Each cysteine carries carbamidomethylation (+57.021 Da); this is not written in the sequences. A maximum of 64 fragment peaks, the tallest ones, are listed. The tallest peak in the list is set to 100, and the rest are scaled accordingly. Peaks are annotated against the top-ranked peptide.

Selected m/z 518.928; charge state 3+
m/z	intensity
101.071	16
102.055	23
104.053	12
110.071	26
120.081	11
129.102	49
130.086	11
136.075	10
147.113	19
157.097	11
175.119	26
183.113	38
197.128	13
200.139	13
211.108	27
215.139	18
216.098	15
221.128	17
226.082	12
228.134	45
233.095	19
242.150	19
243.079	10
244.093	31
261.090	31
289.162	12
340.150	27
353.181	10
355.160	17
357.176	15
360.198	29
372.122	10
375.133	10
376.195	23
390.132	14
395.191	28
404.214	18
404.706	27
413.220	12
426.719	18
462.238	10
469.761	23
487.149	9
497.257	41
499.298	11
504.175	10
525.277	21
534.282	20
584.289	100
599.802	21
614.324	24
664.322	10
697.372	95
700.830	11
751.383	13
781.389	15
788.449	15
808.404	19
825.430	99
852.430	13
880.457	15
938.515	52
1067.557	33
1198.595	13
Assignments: y1 +R = 175.119; y2 +N = 289.162; y3 +A = 360.198; y4 +H = 497.257; y5 +S = 584.289; y6 +L = 697.372; y7 +Q = 825.430; y7^2+ = 413.220; y8 +I = 938.515; y8^2+ = 469.761; y9 +E = 1067.557; y9^2+ = 534.282; y10 +M = 1198.595; y10^2+ = 599.802; y11^2+ +E = 664.322; b2 +LN = 228.134; b3 +E = 357.176; y7-17 = 808.404; y7-18^2+ = 404.214; y7-17^2+ = 404.706; y9-18^2+ = 525.277; b2-17 = 211.108; b3-17 = 340.150; a2 = 200.139; internal-NE-28 = 216.098; internal-NE-18 = 226.082; internal-EM-28 = 233.095; internal-IQ = 242.150; internal-EM-18 = 243.079; internal-NE = 244.093; internal-EM = 261.090; internal-EME-18 = 372.122; internal-NEM = 375.133; internal-EME = 390.132; internal-NEME = 504.175; imm Q = 101.071; imm E = 102.055; imm M = 104.053; imm H = 110.071
Sequences that fit:
- LNEMEIQLSHANR (prob. 0.99)
PTMs: none | Formula: C64H107N21O22S | Monoisotopic mass: 1553.7620 Da | Explained intensity: 71% | Backbone bonds with an ion: 11 of 12 | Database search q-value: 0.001 | Specificity: one end was not made by the enzyme

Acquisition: organism=Homo sapiens. Cleavage enzyme: trypsin. Mass spectrometer Q Exactive, fragmentation HCD.